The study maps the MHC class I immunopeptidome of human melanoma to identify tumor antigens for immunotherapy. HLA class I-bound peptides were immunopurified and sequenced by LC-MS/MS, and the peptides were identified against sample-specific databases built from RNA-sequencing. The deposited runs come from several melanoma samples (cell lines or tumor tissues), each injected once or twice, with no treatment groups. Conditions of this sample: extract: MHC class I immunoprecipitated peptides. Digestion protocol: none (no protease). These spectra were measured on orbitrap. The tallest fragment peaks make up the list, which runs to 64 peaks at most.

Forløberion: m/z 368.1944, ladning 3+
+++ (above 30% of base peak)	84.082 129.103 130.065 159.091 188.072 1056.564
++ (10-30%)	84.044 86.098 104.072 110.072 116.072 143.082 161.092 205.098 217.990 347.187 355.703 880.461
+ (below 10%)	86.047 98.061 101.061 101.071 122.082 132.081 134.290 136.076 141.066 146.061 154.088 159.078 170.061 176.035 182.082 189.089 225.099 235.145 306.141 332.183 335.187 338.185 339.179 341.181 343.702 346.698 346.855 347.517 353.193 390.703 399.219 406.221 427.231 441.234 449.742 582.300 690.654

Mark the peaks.
ion	m/z
y1	205.098
y2	306.141
b2	189.089
b3^2	159.091
b6^2	335.187
b7^2	399.219
b8^2	449.742
b7-NH3^2	390.703
b8-H2O	880.461
b8-NH3^2	441.234
a2	161.092
internal-KSH	353.193
imm(Q-NH3)	84.044
imm(K-NH3)	84.082
imm(Q)	101.071
imm(H)	110.072

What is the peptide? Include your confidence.
STKKSHQTW (98%)